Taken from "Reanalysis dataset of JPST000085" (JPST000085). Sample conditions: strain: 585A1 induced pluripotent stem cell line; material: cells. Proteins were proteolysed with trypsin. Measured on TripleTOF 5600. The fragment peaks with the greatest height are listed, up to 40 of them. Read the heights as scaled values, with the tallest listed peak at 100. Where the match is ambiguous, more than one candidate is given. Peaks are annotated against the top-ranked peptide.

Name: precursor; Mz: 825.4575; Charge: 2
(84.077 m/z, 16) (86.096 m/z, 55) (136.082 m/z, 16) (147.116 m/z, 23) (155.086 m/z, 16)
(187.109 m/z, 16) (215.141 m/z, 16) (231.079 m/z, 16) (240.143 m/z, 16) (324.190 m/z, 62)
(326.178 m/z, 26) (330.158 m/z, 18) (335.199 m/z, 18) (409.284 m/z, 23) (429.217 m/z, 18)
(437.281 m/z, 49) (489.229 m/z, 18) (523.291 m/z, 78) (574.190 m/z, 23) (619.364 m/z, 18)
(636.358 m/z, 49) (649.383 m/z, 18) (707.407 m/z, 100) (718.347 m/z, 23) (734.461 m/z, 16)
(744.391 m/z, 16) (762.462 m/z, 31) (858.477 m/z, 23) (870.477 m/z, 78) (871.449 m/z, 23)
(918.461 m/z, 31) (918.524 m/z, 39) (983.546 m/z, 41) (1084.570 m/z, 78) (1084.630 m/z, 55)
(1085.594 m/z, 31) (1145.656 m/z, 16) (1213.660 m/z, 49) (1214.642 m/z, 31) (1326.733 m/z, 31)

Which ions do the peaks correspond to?
86.10 immonium L/I, 147.12 y1, 324.19 b3, 335.20 y3, 409.28 a4, 437.28 b4, 636.36 y6, 707.41 y7, 870.48 y8, 983.55 y9, 1084.57 y10, 1213.66 y11, 1326.73 y12

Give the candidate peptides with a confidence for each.
[Gln->pyro-Glu]-QLVLETLYALTSSTK (very strong)

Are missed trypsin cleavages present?
The peptide contains none.

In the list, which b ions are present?
b3 and b4.

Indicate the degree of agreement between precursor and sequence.
The deviation from the calculated m/z of 825.4535 is +4.9 ppm.

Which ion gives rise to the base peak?
The peak at m/z 707.407 is assigned to y7, which represents the last 7 residues (ALTSSTK), charge 1+.